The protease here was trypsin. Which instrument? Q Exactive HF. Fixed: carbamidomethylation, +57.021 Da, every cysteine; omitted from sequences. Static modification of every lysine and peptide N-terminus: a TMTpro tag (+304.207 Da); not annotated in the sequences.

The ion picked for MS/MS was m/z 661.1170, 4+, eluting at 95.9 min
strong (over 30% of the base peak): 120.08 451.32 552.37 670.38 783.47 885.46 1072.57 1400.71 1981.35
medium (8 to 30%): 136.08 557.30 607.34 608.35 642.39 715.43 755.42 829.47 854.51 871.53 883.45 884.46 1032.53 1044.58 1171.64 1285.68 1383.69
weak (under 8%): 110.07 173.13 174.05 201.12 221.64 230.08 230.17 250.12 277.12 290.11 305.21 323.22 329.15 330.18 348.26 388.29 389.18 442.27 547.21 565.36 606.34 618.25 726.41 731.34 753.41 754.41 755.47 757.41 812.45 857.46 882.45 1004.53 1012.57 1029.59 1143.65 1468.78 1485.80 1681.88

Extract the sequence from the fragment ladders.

Taking the precursor at m/z 661.1170 with its charge of 4+, we get a neutral mass of 2640.439 Da.

y-ion ladder, read starting at the C-terminus, from H2O plus a proton (19.018):
y1 451.32: +432.30 = K(+304.21)
y2 552.37: +101.05 = T
y3 715.43: +163.06 = Y
y4 829.47: +114.04 = N
y6 1029.59: +200.12 = possibly L/I + S, or T + V
Last y ion to MH+: 1611.86 = unidentified residues

b series | from N-terminus | start H+ (1.007):
b1 442.27: +441.26 = H with the terminal +304.21
b2 557.30: +115.03 = D
b3 670.38: +113.08 = L/I
b4 783.47: +113.09 = L/I
b5 854.51: +71.04 = A
b ion 1072.57: +218.06 = possibly A + M(+15.99), or M + S
b ion 1171.64: +99.07 = V
b ion 1285.68: +114.04 = N
b ion 1400.71: +115.03 = D

Given the precursor mass, the b ion at 1400.71 and the y ion at 1029.59 break bonds that are 212.15 apart: possibly L/I + V

These steps get as far as HDLLA[218.06 Da]VND[212.15 Da][200.12 Da]NYTK, leaving the gaps open. I and L are not distinguished.

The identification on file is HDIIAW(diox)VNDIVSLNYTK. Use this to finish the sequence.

The gap of 218.06 is W(diox), calculated 218.069.
The gap of 212.15 is IV, calculated 212.152.
The gap of 200.12 is SL, calculated 200.116.
Total: 2640.441 Da calculated, 2640.439 Da from the precursor.

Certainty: 0.90
Peak identities: b9 = 1400.71, b6 = 1072.57, y1 = 451.32, y2 = 552.37, b4 = 783.47, b3 = 670.38, b2 = 557.30, b5 = 854.51, immonium Y = 136.08, b7 = 1171.64, y3 = 715.43, y4 = 829.47, a3 = 642.39, a6 = 1044.58, b8 = 1285.68, b9-NH3 = 1383.69, b10²⁺ = 757.41, internal SL-CO = 173.13, tag ion = 305.21, a7 = 1143.65, y4-NH3 = 812.45, internal SL = 201.12, internal W(diox)VND = 547.21, a4 = 755.47, immonium H = 110.07, y6-NH3 = 1012.57, internal AW(diox) = 290.11, b12-H2O = 1681.88, internal ND = 230.08, b1 = 442.27, internal VND = 329.15, y6 = 1029.59, b1²⁺ = 221.64, internal AW(diox)V = 389.18